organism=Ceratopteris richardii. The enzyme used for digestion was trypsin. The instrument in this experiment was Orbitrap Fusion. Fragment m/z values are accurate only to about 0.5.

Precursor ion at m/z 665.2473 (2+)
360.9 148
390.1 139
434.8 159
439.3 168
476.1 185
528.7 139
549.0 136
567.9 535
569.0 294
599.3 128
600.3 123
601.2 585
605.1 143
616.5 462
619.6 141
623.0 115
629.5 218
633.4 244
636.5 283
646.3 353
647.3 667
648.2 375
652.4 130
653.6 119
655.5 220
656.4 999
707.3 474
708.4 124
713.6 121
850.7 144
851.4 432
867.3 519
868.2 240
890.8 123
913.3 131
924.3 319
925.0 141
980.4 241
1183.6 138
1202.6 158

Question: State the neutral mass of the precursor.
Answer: Result 1328.480 Da; calc: (m/z − 1.00728) × 2.

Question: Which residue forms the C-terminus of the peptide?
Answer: It is arginine (R).

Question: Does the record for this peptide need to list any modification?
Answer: Yes. To be listed: oxidation on M1, carbamidomethylation on C5 and carbamidomethylation on C7.

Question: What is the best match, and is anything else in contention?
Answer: M[+15.9949]SDLC[+57.0215]AC[+57.0215]DEGR
Est. probability: 0.99

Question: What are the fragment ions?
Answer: 656.4 parent-H2O++, 867.3 y7, 707.3 y6, 980.4 y8, 868.2 y7 isotope, 476.1 y4, 605.1 b5-H2O, 708.4 y6 isotope

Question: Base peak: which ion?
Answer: That peak, m/z 656.4, is parent-H2O++: the whole peptide after loss of water.

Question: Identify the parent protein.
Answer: Polygalacturonase (KP509_12G061000, A0A8T2TP40), residues 46 to 56.

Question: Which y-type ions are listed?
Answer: y4, y6, y7 and y8.